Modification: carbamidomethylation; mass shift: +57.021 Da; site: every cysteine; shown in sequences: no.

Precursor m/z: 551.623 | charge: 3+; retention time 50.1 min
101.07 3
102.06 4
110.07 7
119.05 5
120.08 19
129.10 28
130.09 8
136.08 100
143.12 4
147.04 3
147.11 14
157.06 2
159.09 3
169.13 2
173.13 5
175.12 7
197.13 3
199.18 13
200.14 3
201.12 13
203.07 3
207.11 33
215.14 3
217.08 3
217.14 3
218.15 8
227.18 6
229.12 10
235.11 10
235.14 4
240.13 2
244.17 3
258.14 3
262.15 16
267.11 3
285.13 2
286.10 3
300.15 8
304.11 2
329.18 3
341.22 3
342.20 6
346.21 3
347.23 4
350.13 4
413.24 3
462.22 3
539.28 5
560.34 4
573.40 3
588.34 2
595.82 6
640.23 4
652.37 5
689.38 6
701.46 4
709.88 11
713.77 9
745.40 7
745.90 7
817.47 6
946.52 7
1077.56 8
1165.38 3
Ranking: {"YADLLMEKETLQAK": "almost certain, 99%"}
Modifications: none | Elemental formula: C73H121N17O24S | Calculated monoisotopic mass: 1651.8491 Da | Intensity explained: 73% | Bond coverage: 12 of 13 | Precursor neutral mass: 1651.847 Da
Marked peaks: Y immonium 136.08 | a2 207.11 | y1-H2O 129.10 | y1 147.11 | int LL-CO 199.18 | y2-NH3 201.12 | y12²⁺ 709.88 | int DL 229.12 | b2 235.11 | y2 218.15 | y9 1077.56 | y1-NH3 130.09 | int ADL 300.15 | y13²⁺ 13C 745.90 | y13²⁺ 745.40 | y8 946.52 | int LL 227.18 | y7 817.47 | y10²⁺ 595.82 | y6 689.38 | int DLL 342.20 | y11²⁺ 652.37 | y9²⁺ 539.28 | b3 350.13 | E immonium 102.06 | y5 560.34 | Q immonium 101.07 | y2-H2O 200.14 | y3-NH3 329.18 | int EK 258.14 | int TL-H2O 197.13 | int ADLL 413.24 | y3 346.21 | int TL 215.14 | int EK-H2O 240.13

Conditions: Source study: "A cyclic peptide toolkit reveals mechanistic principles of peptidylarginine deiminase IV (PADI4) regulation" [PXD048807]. The sample analysed here came from Mus musculus. Sample conditions: strain: E14 mouse embryonic stem cells; material: cell lysate; genotype: stable expression of human PADI4; extract: cyclic peptide pull-down. The peptides come from proteins digested with trypsin. Fragmentation: HCD; instrument: Q Exactive.